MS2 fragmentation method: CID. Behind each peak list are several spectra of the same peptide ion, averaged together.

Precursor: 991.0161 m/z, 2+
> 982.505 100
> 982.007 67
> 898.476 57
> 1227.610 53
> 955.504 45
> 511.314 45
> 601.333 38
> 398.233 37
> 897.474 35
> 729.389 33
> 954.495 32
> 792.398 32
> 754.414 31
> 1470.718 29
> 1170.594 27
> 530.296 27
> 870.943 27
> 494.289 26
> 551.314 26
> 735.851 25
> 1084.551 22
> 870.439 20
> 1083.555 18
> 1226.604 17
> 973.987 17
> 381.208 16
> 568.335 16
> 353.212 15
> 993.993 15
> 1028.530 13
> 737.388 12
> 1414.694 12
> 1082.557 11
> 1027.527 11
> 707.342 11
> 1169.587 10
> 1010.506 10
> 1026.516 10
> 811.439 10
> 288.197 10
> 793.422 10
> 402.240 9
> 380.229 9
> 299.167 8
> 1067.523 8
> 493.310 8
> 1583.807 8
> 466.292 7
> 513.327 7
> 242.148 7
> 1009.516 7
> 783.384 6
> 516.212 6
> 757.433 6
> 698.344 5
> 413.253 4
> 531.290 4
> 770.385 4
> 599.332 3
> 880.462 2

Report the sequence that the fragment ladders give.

For the precursor at m/z 991.0161 in charge state 2+, the neutral mass is 1980.018 Da.

Take water plus a proton (19.018) as the start and read the y series from the C-terminus:
y2 288.197: +269.179 = perhaps L/I + R (order unknown)
y3 402.240: +114.043 = N
y4 530.296: +128.056 = Q
y5 601.333: +71.037 = A
y6 729.389: +128.056 = Q
y8 897.474: +168.085 = perhaps A + P (order unknown)
y9 954.495: +57.021 = G
y10 1083.555: +129.060 = a mass that would fit E
y11 1170.594: +87.039 = S
y12 1227.610: +57.016 = G
y14 1470.718: +243.108 = perhaps D + K, or G + W (order unknown)
y15 1583.807: +113.089 = L/I
What is left from the last y ion to MH+: 397.22 = an open gap

The b series goes from the N-terminus, and its starting value is a proton (1.007):
b2 242.148: +241.141 = perhaps L/I + Q (order unknown)
b3 299.167: +57.019 = G
b4 398.233: +99.066 = V
b5 511.314: +113.081 = L/I
b6 568.335: +57.021 = G
b7 754.414: +186.079 = W
b8 811.439: +57.025 = G
b9 898.476: +87.037 = S
b10 1027.527: +129.051 = a mass that would fit E
b11 1084.551: +57.024 = G

Combined: [241.141]GVLGWGS[129.051]G[168.085]QAQN[269.179]. These steps give only the mass of each gap. L stands for leucine or isoleucine, which have the same mass.

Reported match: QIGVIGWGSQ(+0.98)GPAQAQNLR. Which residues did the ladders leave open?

241.141 Da is QI, whose residues add up to 241.143.
129.051 Da is Q(+0.98), whose residues add up to 129.043.
168.085 Da is PA, whose residues add up to 168.090.
269.179 Da is LR, whose residues add up to 269.185.
Its calculated mass is 1980.018 Da, and the precursor gives 1980.018.

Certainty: probable, 95%
Assignments: b2 at 242.15; y2 at 288.20; b3 at 299.17; b4-H2O at 380.23; b4-NH3 at 381.21; b4 at 398.23; y3 at 402.24; b5-H2O at 493.31; b5-NH3 at 494.29; b5 at 511.31; y4 at 530.30; y4 isotope at 531.29; b6-NH3 at 551.31; b6 at 568.34; y5 at 601.33; y13-H2O^2+ at 698.34; y13^2+ at 707.34; y6 at 729.39; y14^2+ at 735.85; b7-NH3 at 737.39; b7 at 754.41; y7-NH3 at 783.38; y15^2+ at 792.40; b8-H2O at 793.42; b8 at 811.44; y17^2+ at 870.44; y17^2+ isotope at 870.94; b9-H2O at 880.46; y8 at 897.47; b9 at 898.48; y9 at 954.50; prec-H2O^2+ at 982.01; prec-NH3^2+ at 982.51; b10-H2O at 1009.52; b10-NH3 at 1010.51; b10 at 1027.53; b10 isotope at 1028.53; b11-NH3 at 1067.52; y10 at 1083.56; b11 at 1084.55; y11 at 1170.59; y12 at 1227.61; y14 at 1470.72; y15 at 1583.81